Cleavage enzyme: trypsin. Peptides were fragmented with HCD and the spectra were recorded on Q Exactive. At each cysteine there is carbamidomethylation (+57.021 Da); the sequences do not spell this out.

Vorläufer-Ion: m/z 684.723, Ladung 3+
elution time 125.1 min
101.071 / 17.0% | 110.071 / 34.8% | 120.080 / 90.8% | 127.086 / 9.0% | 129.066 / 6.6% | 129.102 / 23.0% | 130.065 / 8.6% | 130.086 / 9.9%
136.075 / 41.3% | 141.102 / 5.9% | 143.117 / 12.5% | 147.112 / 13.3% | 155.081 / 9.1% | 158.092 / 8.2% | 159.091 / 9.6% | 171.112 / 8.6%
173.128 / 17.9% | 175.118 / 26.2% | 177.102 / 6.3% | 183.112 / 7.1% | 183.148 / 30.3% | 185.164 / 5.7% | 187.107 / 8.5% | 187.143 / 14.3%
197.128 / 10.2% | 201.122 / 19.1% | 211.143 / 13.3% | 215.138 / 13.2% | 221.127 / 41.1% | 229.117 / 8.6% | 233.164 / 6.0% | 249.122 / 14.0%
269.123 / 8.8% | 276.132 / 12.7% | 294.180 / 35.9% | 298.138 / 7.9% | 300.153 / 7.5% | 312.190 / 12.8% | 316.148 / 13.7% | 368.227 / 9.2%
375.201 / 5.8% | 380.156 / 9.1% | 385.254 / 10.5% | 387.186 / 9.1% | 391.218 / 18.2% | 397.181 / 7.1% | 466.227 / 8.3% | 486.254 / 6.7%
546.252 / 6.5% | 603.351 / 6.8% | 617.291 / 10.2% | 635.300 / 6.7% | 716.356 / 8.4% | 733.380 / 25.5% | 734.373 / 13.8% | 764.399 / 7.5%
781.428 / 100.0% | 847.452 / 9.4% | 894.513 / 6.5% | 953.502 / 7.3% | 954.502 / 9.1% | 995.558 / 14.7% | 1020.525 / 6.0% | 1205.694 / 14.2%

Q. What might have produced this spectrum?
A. TFSDLAVIPITLPGNQPLR
Probability: 99%

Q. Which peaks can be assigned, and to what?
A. 175.118: y1+ +R | 385.254: y3+ +PL | 781.428: y7+ | 391.218: y7++ | 894.513: y8+ +L | 995.558: y9+ +T | 1205.694: y11+ +PI | 603.351: y11++ | 249.122: b2+ +TF | 635.300: b6+ | 734.373: b7+ +V | 847.452: b8+ +I | 158.092: y1-NH3+ | 368.227: y3-NH3+ | 764.399: y7-NH3+ | 546.252: b5-H2O+ | 617.291: b6-H2O+ | 716.356: b7-H2O+ | 221.127: a2+ | 127.086: internal-PG-CO | 143.117: internal-AV-CO | 155.081: internal-PG | 171.112: internal-AV | 183.148: internal-IP-CO | 187.143: internal-IT-CO | 197.128: internal-IT-H2O | 201.122: internal-DL-CO | 211.143: internal-IP | 215.138: internal-IT | 229.117: internal-DL | 269.123: internal-PGN | 294.180: internal-PIT-H2O | 298.138: internal-SDL-H2O | 300.153: internal-DLA | 312.190: internal-PIT | 316.148: internal-SDL | 387.186: internal-SDLA | 397.181: internal-PGNQ | 101.071: immonium Q | 120.080: immonium F